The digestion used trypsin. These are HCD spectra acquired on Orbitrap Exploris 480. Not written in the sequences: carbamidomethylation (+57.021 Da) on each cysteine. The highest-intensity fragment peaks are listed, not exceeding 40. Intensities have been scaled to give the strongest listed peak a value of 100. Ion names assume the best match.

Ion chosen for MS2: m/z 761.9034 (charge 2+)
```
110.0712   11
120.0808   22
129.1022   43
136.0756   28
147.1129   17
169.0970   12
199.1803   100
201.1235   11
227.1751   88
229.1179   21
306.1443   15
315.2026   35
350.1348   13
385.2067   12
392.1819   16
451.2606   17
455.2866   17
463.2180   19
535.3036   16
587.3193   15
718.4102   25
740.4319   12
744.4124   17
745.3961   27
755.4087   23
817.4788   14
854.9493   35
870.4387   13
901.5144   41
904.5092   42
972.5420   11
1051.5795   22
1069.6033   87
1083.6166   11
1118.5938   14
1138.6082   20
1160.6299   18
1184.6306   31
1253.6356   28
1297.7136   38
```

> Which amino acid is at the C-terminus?
The residue is lysine (K).

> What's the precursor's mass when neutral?
1521.792 Da. Working: subtract the proton mass 1.00728 from the m/z, then multiply by 2.

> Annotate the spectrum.
147.1129 is y1; 718.4102 is y7; 817.4788 is y8; 904.5092 is y9; 1051.5795 is y10; 1138.6082 is y11; 1253.6356 is y12; 385.2067 is b4; 129.1022 is a2; 350.1348 is int DSF; 463.2180 is int IDSF; 120.0808 is imm. F

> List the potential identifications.
VGIDSFSVTNATALK
Certainty: 90%
Alternative assignments: n/a
Likely interfering peptide: IILDPAPQYVVPAK (2+), giving 227.1751 is b2; 315.2026 is y3; 455.2866 is b4; 901.5144 is y8; 1069.6033 is y10; 1184.6306 is y11; 1297.7136 is y12